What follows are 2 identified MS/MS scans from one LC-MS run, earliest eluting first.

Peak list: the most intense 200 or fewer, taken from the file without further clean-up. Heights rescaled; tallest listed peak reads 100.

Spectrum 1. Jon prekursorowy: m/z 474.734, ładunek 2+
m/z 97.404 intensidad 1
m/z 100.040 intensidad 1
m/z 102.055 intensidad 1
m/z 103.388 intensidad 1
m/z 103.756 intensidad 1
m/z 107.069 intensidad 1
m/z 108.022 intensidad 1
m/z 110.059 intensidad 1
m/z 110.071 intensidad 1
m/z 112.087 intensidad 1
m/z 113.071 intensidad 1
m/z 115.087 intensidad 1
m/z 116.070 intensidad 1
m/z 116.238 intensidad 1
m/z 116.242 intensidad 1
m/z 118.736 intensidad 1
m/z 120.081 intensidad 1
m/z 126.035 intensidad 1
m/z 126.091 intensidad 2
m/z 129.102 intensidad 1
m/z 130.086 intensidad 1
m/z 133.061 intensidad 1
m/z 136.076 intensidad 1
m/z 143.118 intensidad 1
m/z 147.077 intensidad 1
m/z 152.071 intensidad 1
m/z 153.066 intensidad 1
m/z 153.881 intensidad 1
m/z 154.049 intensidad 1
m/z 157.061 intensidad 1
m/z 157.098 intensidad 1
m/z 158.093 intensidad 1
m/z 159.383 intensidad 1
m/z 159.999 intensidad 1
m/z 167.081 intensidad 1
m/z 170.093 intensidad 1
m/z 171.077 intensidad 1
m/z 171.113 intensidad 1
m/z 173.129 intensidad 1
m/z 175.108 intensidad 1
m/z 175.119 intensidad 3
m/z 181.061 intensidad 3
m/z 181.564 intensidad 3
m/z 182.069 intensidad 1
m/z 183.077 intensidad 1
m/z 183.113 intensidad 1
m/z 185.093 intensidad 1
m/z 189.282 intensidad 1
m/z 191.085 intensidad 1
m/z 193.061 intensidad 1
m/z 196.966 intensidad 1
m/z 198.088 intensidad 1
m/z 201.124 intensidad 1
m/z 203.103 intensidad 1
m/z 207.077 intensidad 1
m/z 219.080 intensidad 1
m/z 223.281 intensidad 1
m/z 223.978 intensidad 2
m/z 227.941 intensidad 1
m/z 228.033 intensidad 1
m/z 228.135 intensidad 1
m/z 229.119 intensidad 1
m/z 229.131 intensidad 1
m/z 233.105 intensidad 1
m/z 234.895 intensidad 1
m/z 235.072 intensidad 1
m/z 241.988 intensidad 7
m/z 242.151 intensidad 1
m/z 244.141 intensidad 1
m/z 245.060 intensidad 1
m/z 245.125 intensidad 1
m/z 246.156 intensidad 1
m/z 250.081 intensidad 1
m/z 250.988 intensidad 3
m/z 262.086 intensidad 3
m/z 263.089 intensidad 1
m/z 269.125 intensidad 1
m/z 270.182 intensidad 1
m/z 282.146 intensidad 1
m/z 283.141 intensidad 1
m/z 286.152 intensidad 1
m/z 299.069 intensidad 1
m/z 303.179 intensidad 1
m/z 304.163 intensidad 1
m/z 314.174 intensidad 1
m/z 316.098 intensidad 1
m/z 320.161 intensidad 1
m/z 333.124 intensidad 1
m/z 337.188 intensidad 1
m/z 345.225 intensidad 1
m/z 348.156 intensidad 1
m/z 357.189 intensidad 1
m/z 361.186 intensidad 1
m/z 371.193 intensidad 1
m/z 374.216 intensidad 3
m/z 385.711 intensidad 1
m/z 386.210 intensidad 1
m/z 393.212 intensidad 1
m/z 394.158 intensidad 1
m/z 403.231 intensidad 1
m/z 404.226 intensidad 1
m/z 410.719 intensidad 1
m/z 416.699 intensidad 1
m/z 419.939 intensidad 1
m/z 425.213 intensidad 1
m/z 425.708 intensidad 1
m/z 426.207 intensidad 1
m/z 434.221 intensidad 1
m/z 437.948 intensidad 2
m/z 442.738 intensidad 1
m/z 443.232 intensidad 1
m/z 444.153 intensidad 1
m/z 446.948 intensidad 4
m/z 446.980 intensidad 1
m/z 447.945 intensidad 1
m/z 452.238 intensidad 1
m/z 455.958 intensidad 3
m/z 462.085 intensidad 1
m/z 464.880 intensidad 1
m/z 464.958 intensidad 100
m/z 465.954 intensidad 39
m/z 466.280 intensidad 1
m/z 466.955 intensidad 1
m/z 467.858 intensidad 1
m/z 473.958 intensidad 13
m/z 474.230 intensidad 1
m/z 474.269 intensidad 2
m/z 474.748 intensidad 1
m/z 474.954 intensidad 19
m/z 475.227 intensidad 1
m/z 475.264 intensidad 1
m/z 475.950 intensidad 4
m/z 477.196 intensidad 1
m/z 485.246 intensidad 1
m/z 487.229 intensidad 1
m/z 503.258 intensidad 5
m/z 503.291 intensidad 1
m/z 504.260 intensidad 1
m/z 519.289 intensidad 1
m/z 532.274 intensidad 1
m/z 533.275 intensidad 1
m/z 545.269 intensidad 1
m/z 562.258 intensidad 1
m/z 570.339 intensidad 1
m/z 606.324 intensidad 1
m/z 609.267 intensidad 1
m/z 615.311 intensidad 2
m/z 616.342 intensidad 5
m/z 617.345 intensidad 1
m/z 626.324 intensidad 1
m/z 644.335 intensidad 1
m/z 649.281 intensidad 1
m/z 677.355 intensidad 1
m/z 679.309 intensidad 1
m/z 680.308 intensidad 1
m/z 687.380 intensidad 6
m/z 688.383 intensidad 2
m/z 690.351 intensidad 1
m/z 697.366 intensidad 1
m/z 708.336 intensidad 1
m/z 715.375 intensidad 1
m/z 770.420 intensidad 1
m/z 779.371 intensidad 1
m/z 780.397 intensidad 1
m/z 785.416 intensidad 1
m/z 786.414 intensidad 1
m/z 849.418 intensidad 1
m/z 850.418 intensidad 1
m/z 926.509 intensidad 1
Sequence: NM[Oxidation]AIEAGAR (confidence 0.90)
Identified fragments: 102.055 [imm(E)], 112.087 [imm(R-NH3)], 158.093 [y1-NH3], 175.119 [y1], 198.088 [b2-CH4SO], 229.131 [y2-NH3], 245.060 [b2-NH3], 246.156 [y2], 262.086 [b2], 263.089 [b2 M+1], 269.125 [b3-CH4SO], 286.152 [y3-NH3], 303.179 [y3], 316.098 [b3-NH3], 333.124 [b3], 357.189 [y4-NH3], 374.216 [y4], 485.246 [y5-H2O], 503.258 [y5], 504.260 [y5 M+1], 616.342 [y6], 617.345 [y6 M+1], 687.380 [y7], 688.383 [y7 M+1], 770.420 [y8-CH4SO]

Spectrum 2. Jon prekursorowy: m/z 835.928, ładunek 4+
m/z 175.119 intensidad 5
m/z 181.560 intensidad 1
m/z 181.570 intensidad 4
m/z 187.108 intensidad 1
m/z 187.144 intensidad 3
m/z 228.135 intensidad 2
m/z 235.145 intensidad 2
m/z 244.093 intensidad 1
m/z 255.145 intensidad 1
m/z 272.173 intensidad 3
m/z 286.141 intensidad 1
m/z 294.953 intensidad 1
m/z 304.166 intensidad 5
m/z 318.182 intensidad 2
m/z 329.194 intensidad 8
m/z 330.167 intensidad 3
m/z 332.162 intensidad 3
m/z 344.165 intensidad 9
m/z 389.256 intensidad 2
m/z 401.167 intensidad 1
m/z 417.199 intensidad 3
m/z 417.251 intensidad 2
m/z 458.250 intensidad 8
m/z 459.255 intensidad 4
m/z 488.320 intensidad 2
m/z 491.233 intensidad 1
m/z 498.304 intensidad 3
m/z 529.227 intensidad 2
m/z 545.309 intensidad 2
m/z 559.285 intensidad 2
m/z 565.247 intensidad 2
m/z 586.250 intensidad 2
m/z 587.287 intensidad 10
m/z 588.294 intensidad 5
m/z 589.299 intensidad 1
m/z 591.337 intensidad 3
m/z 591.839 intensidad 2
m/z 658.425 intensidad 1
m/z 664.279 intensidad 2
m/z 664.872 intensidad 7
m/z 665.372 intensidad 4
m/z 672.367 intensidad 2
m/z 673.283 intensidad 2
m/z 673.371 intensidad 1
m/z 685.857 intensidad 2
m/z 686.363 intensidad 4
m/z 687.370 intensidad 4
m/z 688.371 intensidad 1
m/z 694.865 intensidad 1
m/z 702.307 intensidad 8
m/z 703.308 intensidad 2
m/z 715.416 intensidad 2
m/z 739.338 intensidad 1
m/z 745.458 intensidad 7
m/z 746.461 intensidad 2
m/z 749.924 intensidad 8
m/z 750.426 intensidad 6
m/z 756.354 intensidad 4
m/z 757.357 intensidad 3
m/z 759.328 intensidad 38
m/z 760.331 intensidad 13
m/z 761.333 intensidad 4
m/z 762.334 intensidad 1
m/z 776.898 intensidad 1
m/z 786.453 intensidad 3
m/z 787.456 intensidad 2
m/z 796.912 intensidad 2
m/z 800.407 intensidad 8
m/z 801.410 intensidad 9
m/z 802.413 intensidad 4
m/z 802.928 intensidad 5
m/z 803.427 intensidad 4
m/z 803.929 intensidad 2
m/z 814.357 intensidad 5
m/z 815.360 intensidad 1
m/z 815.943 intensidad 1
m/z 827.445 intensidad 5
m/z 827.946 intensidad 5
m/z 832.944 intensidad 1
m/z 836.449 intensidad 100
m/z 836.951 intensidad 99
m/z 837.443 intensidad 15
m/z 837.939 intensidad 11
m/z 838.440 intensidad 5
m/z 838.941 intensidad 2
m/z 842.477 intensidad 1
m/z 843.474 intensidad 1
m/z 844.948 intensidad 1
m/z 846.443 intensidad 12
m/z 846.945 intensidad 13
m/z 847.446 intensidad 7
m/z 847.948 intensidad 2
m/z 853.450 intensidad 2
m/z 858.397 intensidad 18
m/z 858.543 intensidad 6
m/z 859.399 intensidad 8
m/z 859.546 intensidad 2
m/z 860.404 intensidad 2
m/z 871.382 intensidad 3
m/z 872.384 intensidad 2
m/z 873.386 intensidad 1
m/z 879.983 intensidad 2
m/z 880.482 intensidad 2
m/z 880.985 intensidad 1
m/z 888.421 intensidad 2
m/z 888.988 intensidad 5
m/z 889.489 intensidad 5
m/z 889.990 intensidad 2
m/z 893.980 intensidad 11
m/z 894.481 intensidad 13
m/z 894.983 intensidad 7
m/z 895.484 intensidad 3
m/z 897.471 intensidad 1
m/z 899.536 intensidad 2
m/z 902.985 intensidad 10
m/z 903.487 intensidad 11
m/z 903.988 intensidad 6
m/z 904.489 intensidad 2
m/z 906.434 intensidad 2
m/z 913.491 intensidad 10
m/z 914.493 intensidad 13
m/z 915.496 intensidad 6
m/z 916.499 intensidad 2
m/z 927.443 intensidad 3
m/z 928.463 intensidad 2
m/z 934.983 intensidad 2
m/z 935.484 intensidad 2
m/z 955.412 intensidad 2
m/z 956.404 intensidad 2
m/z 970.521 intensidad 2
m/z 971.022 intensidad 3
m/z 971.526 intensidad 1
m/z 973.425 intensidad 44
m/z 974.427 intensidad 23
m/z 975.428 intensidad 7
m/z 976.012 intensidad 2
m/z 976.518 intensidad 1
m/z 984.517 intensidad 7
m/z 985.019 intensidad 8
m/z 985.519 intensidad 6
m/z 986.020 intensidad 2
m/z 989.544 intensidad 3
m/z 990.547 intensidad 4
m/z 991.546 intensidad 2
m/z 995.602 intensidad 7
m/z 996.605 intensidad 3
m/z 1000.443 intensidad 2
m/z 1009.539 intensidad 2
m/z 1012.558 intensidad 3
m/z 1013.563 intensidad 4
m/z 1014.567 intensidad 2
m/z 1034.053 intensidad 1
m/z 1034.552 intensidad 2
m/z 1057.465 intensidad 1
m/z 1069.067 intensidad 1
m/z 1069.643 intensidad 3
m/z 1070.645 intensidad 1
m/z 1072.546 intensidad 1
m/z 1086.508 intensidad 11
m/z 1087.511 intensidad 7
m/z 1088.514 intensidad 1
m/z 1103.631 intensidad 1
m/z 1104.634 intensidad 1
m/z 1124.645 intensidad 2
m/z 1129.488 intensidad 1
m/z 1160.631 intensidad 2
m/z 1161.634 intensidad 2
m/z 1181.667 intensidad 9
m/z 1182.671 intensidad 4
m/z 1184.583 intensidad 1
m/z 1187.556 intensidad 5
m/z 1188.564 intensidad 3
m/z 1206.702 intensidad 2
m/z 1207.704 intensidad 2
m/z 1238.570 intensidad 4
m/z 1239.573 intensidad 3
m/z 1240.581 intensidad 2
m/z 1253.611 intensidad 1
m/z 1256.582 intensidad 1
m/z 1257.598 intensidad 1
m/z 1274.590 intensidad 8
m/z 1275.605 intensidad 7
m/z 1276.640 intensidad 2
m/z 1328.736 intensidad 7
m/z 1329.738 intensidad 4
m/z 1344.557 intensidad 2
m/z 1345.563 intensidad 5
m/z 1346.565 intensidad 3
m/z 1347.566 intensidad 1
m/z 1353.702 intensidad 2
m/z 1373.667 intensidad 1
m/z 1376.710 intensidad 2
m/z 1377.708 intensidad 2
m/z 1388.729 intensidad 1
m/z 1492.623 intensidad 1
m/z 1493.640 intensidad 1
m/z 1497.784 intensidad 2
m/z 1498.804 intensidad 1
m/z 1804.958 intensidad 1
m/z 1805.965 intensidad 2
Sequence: VGFIQK[Acetyl]AIK[Acetyl]HPDADSLYVSTIDVGDEEGPR (confidence 0.85)
Identified fragments: 175.119 [y1], 187.108 [int(VS)], 255.145 [y2-NH3], 272.173 [y2], 304.166 [b3], 318.182 [int(GFI)], 329.194 [y3], 330.167 [int(TID)], 389.256 [a4], 401.167 [int(VGDE)], 417.199 [int(STID)], 417.251 [b4], 545.309 [b5], 702.307 [y6], 703.308 [y6 M+1], 715.416 [b6], 759.328 [y7], 760.331 [y7 M+1], 761.333 [y7 M+2], 762.334 [y7 M+3], 786.453 [b7], 787.456 [b7 M+1], 802.928 [b14^2+], 803.427 [b14^2+ M+1], 803.929 [b14^2+ M+2], 846.443 [b15^2+], 846.945 [b15^2+ M+1], 847.446 [b15^2+ M+2], 847.948 [b15^2+ M+3], 858.397 [y8], 859.399 [y8 M+1], 860.404 [y8 M+2], 893.980 [b16-H2O^2+], 894.481 [b16-H2O^2+ M+1], 894.983 [b16-H2O^2+ M+2], 895.484 [b16-H2O^2+ M+3], 899.536 [b8], 902.985 [b16^2+], 903.487 [b16^2+ M+1], 903.988 [b16^2+ M+2], 904.489 [b16^2+ M+3], 955.412 [y9-H2O], 956.404 [y9-NH3], 973.425 [y9], 974.427 [y9 M+1], 975.428 [y9 M+2], 976.012 [b17-NH3^2+], 976.518 [b17-NH3^2+ M+1], 984.517 [b17^2+], 985.019 [b17^2+ M+1], 985.519 [b17^2+ M+2], 986.020 [b17^2+ M+3], 1034.053 [b18^2+], 1034.552 [b18^2+ M+1], 1069.643 [b9], 1070.645 [b9 M+1], 1086.508 [y10], 1087.511 [y10 M+1], 1088.514 [y10 M+2], 1187.556 [y11], 1188.564 [y11 M+1], 1206.702 [b10], 1207.704 [b10 M+1], 1256.582 [y12-H2O], 1274.590 [y12], 1275.605 [y12 M+1], 1373.667 [y13], 1804.958 [b16], 1805.965 [b16 M+1]

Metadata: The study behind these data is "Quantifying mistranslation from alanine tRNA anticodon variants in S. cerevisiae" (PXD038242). Species of origin: Saccharomyces cerevisiae. Bead-beating lysis, reduction/alkylation, LysC digestion (or Sulfo-NHS acetylation plus trypsin for Lys variants), C18 stage-tip desalting; C18 nanoLC 95-min gradient, Orbitrap Eclipse data-dependent HCD MS/MS. Sample conditions: material: cells; medium: medium lacking leucine and uracil. Digestion was done with trypsin. These are HCD spectra acquired on Orbitrap Eclipse.